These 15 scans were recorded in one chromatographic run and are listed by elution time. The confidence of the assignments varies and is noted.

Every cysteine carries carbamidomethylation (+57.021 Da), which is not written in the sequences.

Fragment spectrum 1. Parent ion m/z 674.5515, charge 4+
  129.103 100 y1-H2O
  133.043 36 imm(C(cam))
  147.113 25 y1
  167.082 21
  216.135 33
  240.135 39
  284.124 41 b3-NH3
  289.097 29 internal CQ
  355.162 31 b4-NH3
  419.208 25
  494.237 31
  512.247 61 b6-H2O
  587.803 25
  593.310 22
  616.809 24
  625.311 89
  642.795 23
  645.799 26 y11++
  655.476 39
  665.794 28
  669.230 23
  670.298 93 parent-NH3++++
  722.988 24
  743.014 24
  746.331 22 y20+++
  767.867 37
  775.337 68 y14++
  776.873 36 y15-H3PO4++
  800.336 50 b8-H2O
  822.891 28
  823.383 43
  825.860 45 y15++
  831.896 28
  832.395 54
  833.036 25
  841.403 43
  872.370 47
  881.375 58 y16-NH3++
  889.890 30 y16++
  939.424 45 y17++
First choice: QATASACQVQTGSDHKDTASHSS[Phospho]LK (very low, 25%); or QATASACQVQTGSDHKDTAS[Phospho]HSSLK (very low, 25%); or QATASACQVQTGSDHKDTASHS[Phospho]SLK (very low, 20%); or QATASACQVQTGSDHKDT[Phospho]ASHSSLK (very low, 10%)
Measured neutral mass: 2694.177 Da

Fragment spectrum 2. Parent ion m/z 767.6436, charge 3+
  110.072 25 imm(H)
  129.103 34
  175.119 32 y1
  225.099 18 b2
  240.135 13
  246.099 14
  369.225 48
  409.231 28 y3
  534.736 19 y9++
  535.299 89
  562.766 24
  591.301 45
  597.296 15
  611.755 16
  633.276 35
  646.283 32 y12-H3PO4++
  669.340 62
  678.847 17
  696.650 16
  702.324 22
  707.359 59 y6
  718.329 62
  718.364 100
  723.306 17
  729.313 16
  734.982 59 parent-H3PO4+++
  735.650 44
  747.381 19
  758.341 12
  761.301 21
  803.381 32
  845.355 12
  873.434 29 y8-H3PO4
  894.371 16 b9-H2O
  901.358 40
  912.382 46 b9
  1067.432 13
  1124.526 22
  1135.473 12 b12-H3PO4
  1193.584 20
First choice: HSTPSNSSNPS[Phospho]GPPS[Phospho]PNSPHR (fairly high, 85%)
Mods: phosphorylation on S11 and phosphorylation on S15 | Theoretical neutral mass: 2299.9009 Da | Matched intensity: 30% | Bond coverage: 6 of 20 | Protein: Serine/threonine-protein kinase MRCK beta (Cdc42bpb, Q7TT50) | Taxon: Mus musculus | Measured neutral mass: 2299.909 Da | Order not fixed by the main ion series: H1-S2, T3-N9, P10-G12, P13-S15, P16-S18, P19-H20

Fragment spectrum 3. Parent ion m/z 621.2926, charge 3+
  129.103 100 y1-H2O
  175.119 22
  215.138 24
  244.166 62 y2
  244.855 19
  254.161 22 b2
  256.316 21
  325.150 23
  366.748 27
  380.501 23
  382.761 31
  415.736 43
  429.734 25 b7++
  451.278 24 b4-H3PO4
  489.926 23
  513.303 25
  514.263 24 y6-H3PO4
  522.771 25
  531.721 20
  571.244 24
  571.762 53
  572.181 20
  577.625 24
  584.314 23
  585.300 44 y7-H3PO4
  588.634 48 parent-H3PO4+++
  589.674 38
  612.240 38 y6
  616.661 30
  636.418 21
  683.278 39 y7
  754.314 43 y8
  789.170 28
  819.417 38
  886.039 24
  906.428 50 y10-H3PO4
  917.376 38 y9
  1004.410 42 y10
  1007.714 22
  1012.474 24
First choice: RPKS[Phospho]PLVSYAASGGS[Phospho]PK (fairly high, 95%)
Mods: phosphorylation on S4 and phosphorylation on S15 | Theoretical neutral mass: 1860.8536 Da | Matched intensity: 46% | Bond coverage: 7 of 16 | Protein: Rho guanine nucleotide exchange factor 26 (Arhgef26, D3YYY8) | Taxon: Mus musculus | Measured neutral mass: 1860.856 Da | Order not fixed by the main ion series: R1-P2, K3-V7, S12-S15, P16-K17

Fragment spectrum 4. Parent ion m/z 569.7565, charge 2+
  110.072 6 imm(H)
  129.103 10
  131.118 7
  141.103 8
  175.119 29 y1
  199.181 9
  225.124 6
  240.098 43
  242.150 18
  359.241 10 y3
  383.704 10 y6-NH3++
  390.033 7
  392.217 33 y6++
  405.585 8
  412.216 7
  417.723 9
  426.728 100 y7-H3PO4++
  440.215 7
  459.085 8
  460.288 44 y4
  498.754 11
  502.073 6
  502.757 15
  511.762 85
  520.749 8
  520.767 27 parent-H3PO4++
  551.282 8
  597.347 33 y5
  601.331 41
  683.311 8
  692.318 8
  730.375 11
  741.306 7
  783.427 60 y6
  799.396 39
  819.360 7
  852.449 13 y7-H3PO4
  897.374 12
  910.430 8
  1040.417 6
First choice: STS[Phospho]WHTALR (fairly high, 95%)
Mods: phosphorylation on S3 | Theoretical neutral mass: 1137.4968 Da | Matched intensity: 46% | Bond coverage: 5 of 8 | Protein: Triple functional domain protein (Trio, Q0KL02) | Taxon: Mus musculus | Measured neutral mass: 1137.498 Da | Order not fixed by the main ion series: S1-S3, A7-L8

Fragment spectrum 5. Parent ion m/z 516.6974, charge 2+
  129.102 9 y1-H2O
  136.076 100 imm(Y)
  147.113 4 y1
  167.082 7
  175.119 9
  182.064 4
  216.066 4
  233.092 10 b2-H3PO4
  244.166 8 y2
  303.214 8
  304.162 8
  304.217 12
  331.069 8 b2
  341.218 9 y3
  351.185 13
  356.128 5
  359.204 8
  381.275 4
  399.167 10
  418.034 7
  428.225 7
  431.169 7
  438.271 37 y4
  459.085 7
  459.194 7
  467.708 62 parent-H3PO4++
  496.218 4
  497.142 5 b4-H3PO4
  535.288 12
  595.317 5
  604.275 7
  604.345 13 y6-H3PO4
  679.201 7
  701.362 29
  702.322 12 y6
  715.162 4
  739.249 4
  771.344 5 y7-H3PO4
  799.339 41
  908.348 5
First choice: YS[Phospho]PS[Phospho]PPPK (high, 99%)
Mods: phosphorylation on S2 and phosphorylation on S4 | Theoretical neutral mass: 1031.3766 Da | Matched intensity: 53% | Bond coverage: 5 of 7 | Protein: Serine/arginine repetitive matrix protein 1 (Srrm1, Q52KI8) | Taxon: Mus musculus | Measured neutral mass: 1031.380 Da | Order not fixed by the main ion series: Y1-S2, P3-S4

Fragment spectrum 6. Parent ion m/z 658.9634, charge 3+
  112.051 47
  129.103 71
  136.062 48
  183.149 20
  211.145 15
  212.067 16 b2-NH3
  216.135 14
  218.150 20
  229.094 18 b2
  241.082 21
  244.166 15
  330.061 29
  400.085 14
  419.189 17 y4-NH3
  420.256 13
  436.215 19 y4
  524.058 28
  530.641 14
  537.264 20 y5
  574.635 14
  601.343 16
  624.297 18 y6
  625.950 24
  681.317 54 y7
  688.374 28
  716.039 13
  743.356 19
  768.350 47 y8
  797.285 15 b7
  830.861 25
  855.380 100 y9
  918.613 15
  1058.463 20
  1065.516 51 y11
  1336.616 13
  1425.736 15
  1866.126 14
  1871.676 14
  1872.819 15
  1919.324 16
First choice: NNSDS[Phospho]AKLPISSGSTSSSR (low, 50%); or NNS[Phospho]DSAKLPISSGSTSSSR (low, 45%)
Protein: Adhesion G-protein coupled receptor G1 (Adgrg1, Q8K209) | Taxon: Mus musculus | Measured neutral mass: 1973.868 Da

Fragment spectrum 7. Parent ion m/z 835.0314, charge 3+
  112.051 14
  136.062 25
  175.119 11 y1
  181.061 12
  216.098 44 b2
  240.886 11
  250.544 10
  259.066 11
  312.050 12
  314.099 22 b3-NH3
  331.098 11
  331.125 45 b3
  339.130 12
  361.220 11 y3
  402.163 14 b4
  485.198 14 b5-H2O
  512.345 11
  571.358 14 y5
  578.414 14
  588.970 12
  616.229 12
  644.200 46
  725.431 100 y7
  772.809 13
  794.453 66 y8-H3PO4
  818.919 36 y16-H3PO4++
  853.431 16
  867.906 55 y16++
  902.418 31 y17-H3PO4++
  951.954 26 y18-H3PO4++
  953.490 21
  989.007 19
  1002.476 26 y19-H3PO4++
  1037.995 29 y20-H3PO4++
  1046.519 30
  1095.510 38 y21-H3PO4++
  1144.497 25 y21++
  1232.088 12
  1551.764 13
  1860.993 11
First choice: SQDATVS[Phospho]PGSEQSEKS[Phospho]PGPIVSR (high, 98%)
Mods: phosphorylation on S7 and phosphorylation on S16 | Theoretical neutral mass: 2502.0677 Da | Matched intensity: 64% | Bond coverage: 8 of 22 | Protein: Zinc finger C3HC-type protein 1 (Zc3hc1, Q80YV2) | Taxon: Mus musculus | Measured neutral mass: 2502.072 Da | Order not fixed by the main ion series: S1-Q2, T5-S7, P8-S16, P17-G18, P19-I20, V21-S22

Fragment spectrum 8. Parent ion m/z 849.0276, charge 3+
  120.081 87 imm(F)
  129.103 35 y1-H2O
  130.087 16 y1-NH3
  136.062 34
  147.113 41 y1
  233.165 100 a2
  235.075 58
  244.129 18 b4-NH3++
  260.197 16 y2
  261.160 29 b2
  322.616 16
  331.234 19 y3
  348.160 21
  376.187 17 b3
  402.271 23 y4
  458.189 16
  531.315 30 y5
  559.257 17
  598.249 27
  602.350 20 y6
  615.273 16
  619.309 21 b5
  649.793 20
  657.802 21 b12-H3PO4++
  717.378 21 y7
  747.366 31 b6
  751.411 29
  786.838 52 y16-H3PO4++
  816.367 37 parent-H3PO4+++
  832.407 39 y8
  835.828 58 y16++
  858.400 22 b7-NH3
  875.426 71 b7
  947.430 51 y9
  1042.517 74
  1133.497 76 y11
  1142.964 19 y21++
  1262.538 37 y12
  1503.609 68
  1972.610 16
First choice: FIDKDQQPS[Phospho]GSEGEDDDAEAALK (medium, 75%); or FIDKDQQPSGS[Phospho]EGEDDDAEAALK (very low, 25%)
Protein: THUMP domain-containing protein 1 (Thumpd1, Q99J36) | Taxon: Mus musculus | Measured neutral mass: 2544.061 Da

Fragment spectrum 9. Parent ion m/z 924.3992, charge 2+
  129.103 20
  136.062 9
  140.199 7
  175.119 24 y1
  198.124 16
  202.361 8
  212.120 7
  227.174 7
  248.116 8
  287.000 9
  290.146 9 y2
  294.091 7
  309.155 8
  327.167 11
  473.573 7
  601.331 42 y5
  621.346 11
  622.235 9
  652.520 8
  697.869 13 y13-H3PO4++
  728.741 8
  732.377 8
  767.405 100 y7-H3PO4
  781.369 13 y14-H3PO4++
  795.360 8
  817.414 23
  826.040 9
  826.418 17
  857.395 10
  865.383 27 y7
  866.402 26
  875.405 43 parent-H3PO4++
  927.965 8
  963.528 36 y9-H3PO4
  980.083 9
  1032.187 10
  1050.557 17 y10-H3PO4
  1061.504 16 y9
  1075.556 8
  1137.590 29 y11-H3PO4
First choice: TSS[Phospho]KESSPVPS[Phospho]PTLDR (fairly high, 90%); or T[Phospho]SSKESSPVPS[Phospho]PTLDR (very low, 5%)
Mods: phosphorylation on S3 and phosphorylation on S11 | Theoretical neutral mass: 1846.7751 Da | Matched intensity: 56% | Bond coverage: 5 of 15 | Protein: Spectrin beta chain, non-erythrocytic 1 (Sptbn1, Q62261) | Taxon: Mus musculus | Measured neutral mass: 1846.784 Da | Order not fixed by the main ion series: T1-S7, P8-V9, P10-S11, P12-L14

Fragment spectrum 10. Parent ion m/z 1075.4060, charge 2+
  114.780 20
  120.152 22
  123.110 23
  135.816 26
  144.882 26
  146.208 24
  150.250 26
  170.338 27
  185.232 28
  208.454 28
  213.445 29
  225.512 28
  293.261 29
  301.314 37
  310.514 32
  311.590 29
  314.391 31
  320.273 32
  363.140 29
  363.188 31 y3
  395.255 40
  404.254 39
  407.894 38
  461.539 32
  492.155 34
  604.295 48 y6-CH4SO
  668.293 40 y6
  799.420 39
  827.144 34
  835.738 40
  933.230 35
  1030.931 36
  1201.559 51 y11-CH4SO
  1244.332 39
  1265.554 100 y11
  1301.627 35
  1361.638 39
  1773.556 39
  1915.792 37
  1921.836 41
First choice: ESES[Phospho]DQEPEEEIGM[Oxidation]TSEK (low, 40%); or ES[Phospho]ESDQEPEEEIGM[Oxidation]TSEK (very low, 20%)
Measured neutral mass: 2148.797 Da

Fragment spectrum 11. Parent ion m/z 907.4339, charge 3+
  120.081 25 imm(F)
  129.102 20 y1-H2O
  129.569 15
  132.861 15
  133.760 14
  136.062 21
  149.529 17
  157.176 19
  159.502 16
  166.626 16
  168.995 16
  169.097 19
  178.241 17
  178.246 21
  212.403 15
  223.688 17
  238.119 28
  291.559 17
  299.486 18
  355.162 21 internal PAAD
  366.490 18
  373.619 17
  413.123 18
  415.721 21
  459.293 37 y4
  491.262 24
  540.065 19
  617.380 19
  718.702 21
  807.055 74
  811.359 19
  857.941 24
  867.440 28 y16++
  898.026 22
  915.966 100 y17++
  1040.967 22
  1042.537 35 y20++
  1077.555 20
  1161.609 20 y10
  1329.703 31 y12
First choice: DS[Phospho]VPASPGVPAADFPAETEQSKPSKK (very low, 30%); or DSVPAS[Phospho]PGVPAADFPAETEQSKPSKK (very low, 30%)
Measured neutral mass: 2719.280 Da

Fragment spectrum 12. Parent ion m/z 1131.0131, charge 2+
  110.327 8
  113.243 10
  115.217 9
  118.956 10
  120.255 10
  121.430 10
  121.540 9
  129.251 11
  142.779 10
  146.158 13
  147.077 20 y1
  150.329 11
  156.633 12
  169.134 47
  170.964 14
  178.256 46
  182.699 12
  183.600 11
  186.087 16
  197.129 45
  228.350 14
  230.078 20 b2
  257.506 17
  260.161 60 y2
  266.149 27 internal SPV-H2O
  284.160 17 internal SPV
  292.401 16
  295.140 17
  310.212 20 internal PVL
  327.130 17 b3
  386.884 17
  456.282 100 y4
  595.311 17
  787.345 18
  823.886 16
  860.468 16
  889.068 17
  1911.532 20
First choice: DNPVS[Phospho]PQKDEQGQQSSPVLQ (low, 45%); or DNPVSPQKDEQGQQSS[Phospho]PVLQ (very low, 30%); or DNPVSPQKDEQGQQS[Phospho]SPVLQ (very low, 10%)
Protein: tRNA methyltransferase 10 homolog A (Trmt10a, A0A0R4J205) | Taxon: Mus musculus | Measured neutral mass: 2260.012 Da

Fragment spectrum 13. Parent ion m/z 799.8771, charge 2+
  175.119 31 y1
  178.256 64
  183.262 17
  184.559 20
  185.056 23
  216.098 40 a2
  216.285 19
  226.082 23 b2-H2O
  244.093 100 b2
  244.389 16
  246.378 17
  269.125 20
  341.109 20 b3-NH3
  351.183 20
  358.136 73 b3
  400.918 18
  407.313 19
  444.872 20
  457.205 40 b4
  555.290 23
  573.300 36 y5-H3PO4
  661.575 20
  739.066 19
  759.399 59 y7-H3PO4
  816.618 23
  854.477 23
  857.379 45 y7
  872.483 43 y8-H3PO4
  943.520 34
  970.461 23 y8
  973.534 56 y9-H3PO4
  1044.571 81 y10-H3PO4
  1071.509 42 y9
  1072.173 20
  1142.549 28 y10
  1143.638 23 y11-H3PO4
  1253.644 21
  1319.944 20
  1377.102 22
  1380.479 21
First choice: NENVATLSVSS[Phospho]LER (low, 55%); or NENVATLSVS[Phospho]SLER (low, 40%)
Protein: Adhesion G protein-coupled receptor B1 (Adgrb1, Q3UHD1) | Taxon: Mus musculus | Measured neutral mass: 1597.740 Da

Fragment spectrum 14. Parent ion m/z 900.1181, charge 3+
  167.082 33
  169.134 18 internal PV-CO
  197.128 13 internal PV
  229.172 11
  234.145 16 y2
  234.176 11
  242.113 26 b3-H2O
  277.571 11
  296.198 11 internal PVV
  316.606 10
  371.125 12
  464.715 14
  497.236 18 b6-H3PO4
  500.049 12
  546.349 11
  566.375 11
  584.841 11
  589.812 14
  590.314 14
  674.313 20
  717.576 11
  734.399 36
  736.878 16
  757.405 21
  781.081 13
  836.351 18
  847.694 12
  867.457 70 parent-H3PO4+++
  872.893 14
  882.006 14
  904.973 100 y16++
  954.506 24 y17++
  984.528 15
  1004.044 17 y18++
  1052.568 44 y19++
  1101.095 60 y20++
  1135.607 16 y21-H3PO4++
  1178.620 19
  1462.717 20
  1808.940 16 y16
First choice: TSAAS[Phospho]PPVVPSAEQPRPIVEEELSK (medium, 80%)
Measured neutral mass: 2697.332 Da

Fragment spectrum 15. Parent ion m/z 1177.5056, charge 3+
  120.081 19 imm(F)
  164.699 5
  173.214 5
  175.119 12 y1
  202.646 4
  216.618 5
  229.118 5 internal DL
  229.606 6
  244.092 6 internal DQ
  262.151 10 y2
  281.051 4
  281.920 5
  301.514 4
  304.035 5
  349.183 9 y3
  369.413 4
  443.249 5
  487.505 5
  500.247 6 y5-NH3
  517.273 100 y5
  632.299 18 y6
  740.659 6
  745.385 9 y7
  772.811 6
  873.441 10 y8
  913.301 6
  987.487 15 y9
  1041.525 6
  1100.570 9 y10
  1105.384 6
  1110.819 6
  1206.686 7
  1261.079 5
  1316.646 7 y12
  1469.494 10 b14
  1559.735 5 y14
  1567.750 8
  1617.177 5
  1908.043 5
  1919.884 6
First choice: APSS[Phospho]DLDTDAEGDDFELLDQSELNQLDPASSR (low, 45%); or APS[Phospho]SDLDTDAEGDDFELLDQSELNQLDPASSR (very low, 35%); or APSSDLDT[Phospho]DAEGDDFELLDQSELNQLDPASSR (very low, 10%)
Protein: Reticulophagy regulator 3 (Retreg3, Q9CQV4) | Taxon: Mus musculus | Measured neutral mass: 3529.495 Da

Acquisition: The sample was prepared from Mus musculus. The study asks how loss of the nuclear-envelope phosphatase CTDNEP1 drives MYC-amplified medulloblastoma. Label-free phosphoproteomics compared primary cerebellar neural progenitor cells from Ctdnep1 conditional knockout mice with control mice to find candidate CTDNEP1 substrates. Primary cerebellar neural progenitor cells, trypsin digestion, phosphopeptide analysis; nano-LC (EASY-nLC 1200, PepMap C18, 260 min gradient) on Orbitrap Fusion Lumos, data-dependent HCD MS/MS, label-free; PEAKS Studio 8.5. Experimental condition: material: cerebellar neural progenitor cells (primary culture); extract: phosphopeptides. Protease: trypsin.